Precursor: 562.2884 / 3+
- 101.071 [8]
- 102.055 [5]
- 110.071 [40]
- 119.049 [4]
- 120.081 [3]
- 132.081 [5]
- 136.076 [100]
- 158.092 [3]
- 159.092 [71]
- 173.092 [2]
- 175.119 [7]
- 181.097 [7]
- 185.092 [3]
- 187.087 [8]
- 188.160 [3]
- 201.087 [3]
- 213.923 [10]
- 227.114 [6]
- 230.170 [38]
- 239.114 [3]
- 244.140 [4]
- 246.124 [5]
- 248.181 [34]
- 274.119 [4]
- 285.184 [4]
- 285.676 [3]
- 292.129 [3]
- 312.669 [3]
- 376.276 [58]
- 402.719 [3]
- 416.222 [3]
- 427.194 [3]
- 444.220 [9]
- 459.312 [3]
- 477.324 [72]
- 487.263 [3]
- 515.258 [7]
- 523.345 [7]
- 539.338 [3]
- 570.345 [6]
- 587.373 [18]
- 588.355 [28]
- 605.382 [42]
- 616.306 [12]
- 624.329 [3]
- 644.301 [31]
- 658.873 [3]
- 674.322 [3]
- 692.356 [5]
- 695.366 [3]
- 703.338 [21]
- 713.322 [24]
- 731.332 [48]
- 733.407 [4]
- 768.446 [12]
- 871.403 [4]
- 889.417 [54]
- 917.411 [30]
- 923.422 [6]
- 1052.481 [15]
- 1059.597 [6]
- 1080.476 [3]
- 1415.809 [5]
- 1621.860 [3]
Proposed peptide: SRAEAESWYQTK[TMT6plex]
Assignment confidence: 99%
Modifications: a TMT 6/10/11-plex tag on K12; Formula: C71[13C]4H114N19[15N]O24; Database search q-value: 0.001; Observed mass: 1683.843 Da
Fragment matches: y1 (376.276) | y2 (477.324) | y3 (605.382) | y4 (768.446) | b2 (244.140) | b3^2+ (158.092) | b4 (444.220) | b5 (515.258) | b6 (644.301) | b7 (731.332) | b8 (917.411) | b9 (1080.476) | y2-H2O (459.312) | y3-H2O (587.373) | y3-NH3 (588.355) | b2-NH3 (227.114) | b4-NH3 (427.194) | b7-H2O (713.322) | a5 (487.263) | a6 (616.306) | a7 (703.338) | a8 (889.417) | a9 (1052.481) | internal AE-CO (173.092) | internal AE (201.087) | internal SW-CO (246.124) | internal SW (274.119) | internal YQ (292.129) | Q immonium (101.071) | E immonium (102.055) | Y immonium (136.076) | W immonium (159.092) | intact tag (230.170)

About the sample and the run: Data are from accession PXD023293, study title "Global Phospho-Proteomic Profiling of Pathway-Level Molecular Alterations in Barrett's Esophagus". Sample origin: Homo sapiens. Conditions of this sample: material: esophageal biopsy; multiplexed: Barrett's esophagus, paired adjacent normal and non-Barrett's control biopsies. The proteins had been digested by trypsin. The experiment used Q Exactive HF-X as its mass spectrometer. Fragment peaks have been charge-reduced to 1+ wherever their charge could be determined.